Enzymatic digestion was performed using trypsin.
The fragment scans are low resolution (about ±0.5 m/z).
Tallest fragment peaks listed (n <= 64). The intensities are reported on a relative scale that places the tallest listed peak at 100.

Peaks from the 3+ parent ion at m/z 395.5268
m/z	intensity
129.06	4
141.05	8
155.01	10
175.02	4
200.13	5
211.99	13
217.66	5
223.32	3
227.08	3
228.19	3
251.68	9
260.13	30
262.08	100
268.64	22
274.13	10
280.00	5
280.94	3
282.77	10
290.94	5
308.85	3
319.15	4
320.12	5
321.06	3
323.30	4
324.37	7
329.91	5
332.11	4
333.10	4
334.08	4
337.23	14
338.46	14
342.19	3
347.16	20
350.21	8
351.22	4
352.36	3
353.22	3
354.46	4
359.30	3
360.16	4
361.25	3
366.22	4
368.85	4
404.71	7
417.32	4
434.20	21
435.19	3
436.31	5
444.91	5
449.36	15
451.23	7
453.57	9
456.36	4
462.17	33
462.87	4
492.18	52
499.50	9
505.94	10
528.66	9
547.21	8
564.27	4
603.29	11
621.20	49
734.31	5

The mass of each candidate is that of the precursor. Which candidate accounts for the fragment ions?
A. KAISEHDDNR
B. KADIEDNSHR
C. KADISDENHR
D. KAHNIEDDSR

The peptide is KAHNIEDDSR (D). Matched ions (b and y): 7 for A, 4 for B, 4 for C and 15 for D.

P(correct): 0.99
Fragment annotation:
- 175.02: y1+
- 200.13: b2+
- 262.08: y2+
- 274.13: b5-NH3++ or b5-H2O++
- 282.77: b5++
- 319.15: b3-H2O+
- 320.12: b3-NH3+
- 337.23: b3+
- 347.16: b6++
- 360.16: y3-NH3+
- 404.71: b7++
- 434.20: b4-NH3+
- 435.19: b4-NH3+ iso1
- 451.23: b4+
- 462.17: b8++
- 492.18: y4+
- 505.94: b9++
- 528.66: y9++
- 564.27: b5+
- 621.20: y5+
- 734.31: y6+